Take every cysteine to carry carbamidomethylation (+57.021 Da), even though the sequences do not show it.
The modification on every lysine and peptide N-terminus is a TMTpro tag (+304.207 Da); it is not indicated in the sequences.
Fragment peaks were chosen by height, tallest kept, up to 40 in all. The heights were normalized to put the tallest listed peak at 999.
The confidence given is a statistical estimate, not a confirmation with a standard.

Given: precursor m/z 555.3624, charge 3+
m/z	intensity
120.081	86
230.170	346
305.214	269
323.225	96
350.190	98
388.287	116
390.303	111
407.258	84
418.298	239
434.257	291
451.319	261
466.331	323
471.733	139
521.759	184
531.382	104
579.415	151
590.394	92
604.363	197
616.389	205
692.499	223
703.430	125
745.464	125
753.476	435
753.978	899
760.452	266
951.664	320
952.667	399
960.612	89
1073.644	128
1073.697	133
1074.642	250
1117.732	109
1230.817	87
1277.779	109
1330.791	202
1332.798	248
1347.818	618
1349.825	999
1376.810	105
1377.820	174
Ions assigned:
| m/z | ion |
|---|---|
| 434.26 | b1 |
| 305.21 | cleaved tag |
| 760.45 | b5 |
| 451.32 | y1 |
| 604.36 | b3 |
| 703.43 | b4 |
| 1117.73 | y8 |
| 590.39 | y2-17 |
| 1230.82 | y9 |
Candidate sequences:
- ELGVGLALRK (99%)
Chemical formula: C63[13C]14H136N16[15N]4O19 | Monoisotopic mass: 1663.0642 Da | Explained intensity: 18% | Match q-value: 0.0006 | Protein: Fatty acid-binding protein 5 (Fabp5, P55053) | Protein positions: 25-34 | Neutral mass: 1663.065 Da | Stretches of unproven order: L6-R9

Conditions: Origin (species): Rattus norvegicus. The sample: material: whole brain. Proteolysis: trypsin. Acquisition details: instrument Orbitrap Fusion, fragmentation HCD.